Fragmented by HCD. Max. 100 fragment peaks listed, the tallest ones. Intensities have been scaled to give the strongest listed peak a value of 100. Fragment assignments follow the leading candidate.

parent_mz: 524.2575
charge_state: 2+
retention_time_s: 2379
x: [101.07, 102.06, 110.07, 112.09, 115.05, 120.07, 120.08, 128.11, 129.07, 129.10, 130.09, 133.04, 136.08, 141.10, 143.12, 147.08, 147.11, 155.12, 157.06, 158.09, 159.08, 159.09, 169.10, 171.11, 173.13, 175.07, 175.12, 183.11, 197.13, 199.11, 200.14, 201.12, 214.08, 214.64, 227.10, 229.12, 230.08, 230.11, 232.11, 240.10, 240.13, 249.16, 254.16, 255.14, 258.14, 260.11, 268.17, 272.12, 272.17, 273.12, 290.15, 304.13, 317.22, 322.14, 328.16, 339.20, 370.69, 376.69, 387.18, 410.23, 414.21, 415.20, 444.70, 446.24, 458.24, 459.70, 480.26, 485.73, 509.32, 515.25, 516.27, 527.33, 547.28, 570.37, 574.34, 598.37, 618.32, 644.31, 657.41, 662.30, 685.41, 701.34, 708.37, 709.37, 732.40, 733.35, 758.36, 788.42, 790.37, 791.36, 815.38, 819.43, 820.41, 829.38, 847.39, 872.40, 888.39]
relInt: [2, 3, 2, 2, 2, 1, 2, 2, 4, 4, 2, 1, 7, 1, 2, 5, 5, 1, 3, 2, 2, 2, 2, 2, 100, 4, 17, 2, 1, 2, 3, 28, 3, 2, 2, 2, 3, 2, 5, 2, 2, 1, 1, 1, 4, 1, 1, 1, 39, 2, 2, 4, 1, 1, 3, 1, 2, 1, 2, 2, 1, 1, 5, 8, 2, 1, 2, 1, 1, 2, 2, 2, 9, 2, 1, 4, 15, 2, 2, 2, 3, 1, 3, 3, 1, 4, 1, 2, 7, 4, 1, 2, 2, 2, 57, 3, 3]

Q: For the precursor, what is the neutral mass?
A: 1046.500 Da, i.e. (m/z − 1.00728) × 2.

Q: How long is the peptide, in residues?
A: 11 residues.

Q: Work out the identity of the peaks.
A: 175.12 y1 | 290.15 y2 | 446.24 y4 | 547.28 y5 | 618.32 y6 | 733.35 y7 | 790.37 y8 | 847.39 y9 | 201.12 b2 | 258.14 b3 | 758.36 b9 | 158.09 y1-NH3 | 273.12 y2-NH3 | 829.38 y9-H2O | 415.20 y9-H2O++ | 183.11 b2-H2O | 240.13 b3-H2O | 173.13 a2 | 515.25 precursor-H2O++ | 115.05 internal-GG | 143.12 internal-LG-CO | 159.08 internal-TG | 171.11 internal-LG | 230.08 internal-GGD | 230.11 internal-ATG | 272.12 internal-GVD | 112.09 Imm-R-NH3

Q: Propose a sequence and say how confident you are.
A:
#1 SLGGDATGVDR	0.99

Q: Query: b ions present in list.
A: b2, b3 and b9.

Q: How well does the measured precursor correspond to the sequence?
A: The error is +1.1 ppm relative to the theoretical m/z of 524.2569.